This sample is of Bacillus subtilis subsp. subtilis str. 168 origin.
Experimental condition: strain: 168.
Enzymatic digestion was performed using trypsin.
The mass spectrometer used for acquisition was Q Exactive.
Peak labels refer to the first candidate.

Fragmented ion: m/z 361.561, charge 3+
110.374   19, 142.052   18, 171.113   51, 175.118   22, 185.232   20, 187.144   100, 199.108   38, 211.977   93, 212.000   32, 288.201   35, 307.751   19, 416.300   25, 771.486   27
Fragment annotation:
y3 +IRK 416.30
y6 +NQL 771.49
b2 +PT 199.11
a2 171.11
Matches:
1. PTINQLIRK [probable]
Explained intensity: 28%
Bond coverage: 3 of 8
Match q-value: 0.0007
Protein: Small ribosomal subunit protein uS12 (rpsL, P21472)
Location: 2-10
Neutral mass: 1081.661 Da
Residues whose order the peaks leave open: P1-T2, N4-L6, I7-K9